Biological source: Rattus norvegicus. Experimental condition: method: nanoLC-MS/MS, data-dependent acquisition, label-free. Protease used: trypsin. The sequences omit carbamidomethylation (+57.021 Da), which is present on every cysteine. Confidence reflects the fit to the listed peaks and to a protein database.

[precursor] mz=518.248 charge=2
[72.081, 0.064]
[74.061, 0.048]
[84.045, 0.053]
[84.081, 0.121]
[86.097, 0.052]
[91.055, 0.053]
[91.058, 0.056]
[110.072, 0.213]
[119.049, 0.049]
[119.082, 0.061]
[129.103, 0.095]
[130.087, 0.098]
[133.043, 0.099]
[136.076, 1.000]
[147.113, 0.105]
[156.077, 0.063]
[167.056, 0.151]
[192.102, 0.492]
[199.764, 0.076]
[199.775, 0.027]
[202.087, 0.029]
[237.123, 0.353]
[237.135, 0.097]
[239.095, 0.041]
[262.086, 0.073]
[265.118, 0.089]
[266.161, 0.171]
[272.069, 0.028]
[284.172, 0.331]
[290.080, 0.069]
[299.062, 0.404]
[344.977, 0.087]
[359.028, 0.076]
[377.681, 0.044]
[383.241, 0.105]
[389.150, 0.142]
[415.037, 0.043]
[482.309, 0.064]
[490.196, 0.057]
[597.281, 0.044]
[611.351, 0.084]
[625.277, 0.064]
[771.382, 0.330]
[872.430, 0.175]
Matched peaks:
147.113: y1
284.172: y2
383.241: y3
482.309: y4
611.351: y5
771.382: y6
872.430: y7
265.118: b2
129.103: y1-H2O
130.087: y1-NH3
266.161: y2-H2O
377.681: y6-NH3++
237.123: a2
237.135: internal VH
262.086: internal TC
272.069: internal CE-H2O
290.080: internal CE
389.150: internal CEV
490.196: internal TCEV
72.081: immonium V
74.061: immonium T
84.045: immonium E-H2O
84.081: immonium K-NH3
110.072: immonium H
133.043: immonium C(cam)
136.076: immonium Y
Sequences that fit: {"YTCEVVHK": 0.90}
PTMs: only the fixed ones
Theoretical neutral mass: 1034.4855 Da
Matched intensity: 69%
Backbone bonds with an ion: 7 of 7
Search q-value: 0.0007